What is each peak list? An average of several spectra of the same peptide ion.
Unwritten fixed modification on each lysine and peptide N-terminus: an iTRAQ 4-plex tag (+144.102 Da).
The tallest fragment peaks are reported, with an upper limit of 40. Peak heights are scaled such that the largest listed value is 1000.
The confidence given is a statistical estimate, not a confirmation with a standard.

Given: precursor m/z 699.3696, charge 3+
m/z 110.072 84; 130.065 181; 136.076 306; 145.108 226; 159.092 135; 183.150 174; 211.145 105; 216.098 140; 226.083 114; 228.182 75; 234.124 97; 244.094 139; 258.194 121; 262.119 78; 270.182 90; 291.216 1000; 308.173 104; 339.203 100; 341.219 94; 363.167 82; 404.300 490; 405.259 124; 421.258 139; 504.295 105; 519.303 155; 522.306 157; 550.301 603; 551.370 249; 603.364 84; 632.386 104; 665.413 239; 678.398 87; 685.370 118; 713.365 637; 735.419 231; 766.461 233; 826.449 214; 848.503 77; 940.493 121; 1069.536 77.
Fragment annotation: 291.216 y1, 404.300 y2, 551.370 y3, 665.413 y4, 766.461 y5, 258.194 b1, 421.258 b2, 550.301 b3, 713.365 b4, 826.449 b5, 940.493 b6, 1069.536 b7, 522.306 a3, 685.370 a4, 216.098 int. TN, 226.083 int. NE-H2O, 234.124 int. NF-CO, 244.094 int. NE, 262.119 int. NF, 363.167 int. NFT, 136.076 Imm-Y, 145.108 tag ion
Proposed sequence: IYEYINENFTNFIK (0.99)
Calculated mass: 2095.0870 Da
Intensity explained: 73%
Bond coverage: 12 of 13
Order not fixed by the main ion series: N8-F9

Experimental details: Sample source (organism): Plasmodium falciparum. Method used for fragmentation: HCD.